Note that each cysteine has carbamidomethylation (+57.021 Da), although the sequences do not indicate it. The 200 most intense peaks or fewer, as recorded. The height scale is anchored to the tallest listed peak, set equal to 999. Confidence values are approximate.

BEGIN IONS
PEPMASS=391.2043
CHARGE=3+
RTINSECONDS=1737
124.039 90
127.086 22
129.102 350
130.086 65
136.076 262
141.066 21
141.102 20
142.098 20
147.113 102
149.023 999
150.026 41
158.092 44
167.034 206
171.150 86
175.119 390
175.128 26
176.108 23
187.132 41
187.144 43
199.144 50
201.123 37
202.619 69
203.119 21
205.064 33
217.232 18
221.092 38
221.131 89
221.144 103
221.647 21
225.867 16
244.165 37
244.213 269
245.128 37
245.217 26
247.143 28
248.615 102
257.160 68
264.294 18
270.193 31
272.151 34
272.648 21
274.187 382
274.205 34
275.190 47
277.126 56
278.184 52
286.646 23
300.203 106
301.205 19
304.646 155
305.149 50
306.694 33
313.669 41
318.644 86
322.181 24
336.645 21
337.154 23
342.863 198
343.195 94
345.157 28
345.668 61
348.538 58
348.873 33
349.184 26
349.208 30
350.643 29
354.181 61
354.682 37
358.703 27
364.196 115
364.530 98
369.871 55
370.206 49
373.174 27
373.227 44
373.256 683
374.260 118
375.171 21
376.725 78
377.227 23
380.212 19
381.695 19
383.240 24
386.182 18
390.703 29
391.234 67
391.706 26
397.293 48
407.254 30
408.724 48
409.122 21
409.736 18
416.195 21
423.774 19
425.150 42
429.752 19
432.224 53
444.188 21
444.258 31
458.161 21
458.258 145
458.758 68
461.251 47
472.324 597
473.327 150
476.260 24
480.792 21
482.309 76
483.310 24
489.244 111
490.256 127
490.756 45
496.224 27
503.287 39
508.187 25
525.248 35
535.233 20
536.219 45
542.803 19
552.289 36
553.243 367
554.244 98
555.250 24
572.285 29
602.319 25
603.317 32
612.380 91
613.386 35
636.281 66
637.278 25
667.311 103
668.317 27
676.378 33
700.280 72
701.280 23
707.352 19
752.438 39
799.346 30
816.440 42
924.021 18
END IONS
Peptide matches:
1. KYGM(ox)GM(ox)VVVR [99%]
Chemical formula: C50H86N14O14S2 | Theoretical neutral mass: 1170.5889 Da | Precursor error: +1.8 ppm | Share of listed intensity explained: 41% | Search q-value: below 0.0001 | Source protein: Malate dehydrogenase, putative (EHI_165350, C4M213) | Taxon: Entamoeba histolytica | Order not shown by the fragments: K1-G3
Peak assignments:
ion	m/z
imm. Y	136.08
y1-NH3+	158.09
y1+	175.12
y3++	187.13
b4++	248.62
y2-NH3+	257.16
y2+	274.19
y2+ isotope	275.19
b5++	277.13
b3+	349.18
b6++	350.64
p-CH4SO+++	369.87
p-CH4SO+++ isotope	370.21
y3+	373.26
y3+ isotope	374.26
GM(ox)GM(ox) internal	409.12
YGM(ox)G internal	425.15
b4-CH4SO+	432.22
y4+	472.32
y4+ isotope	473.33
b5-CH4SO+	489.24
b4+	496.22
a5+	525.25
b5-H2O+	535.23
b5-NH3+	536.22
b5+	553.24
b5+ isotope	554.24
b5+ 2nd isotope	555.25
y6-CH4SO+	612.38
y6-CH4SO+ isotope	613.39
b6-CH4SO+	636.28
y6+	676.38
b6+	700.28
b6+ isotope	701.28
b7+	799.35
y8-CH4SO+	816.44

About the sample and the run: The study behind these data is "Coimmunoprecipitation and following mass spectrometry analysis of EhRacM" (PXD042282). Species sampled: Entamoeba histolytica HM-1:IMSS. Sample conditions: strain: HM-1:IMSS; material: trophozoites; genotype: HA-EhRacM overexpression; treatment: DSP crosslinking; medium: BIS medium; extract: anti-HA co-immunoprecipitation eluate. Cleaved with trypsin. Measurements were performed with Orbitrap Fusion Lumos as the instrument.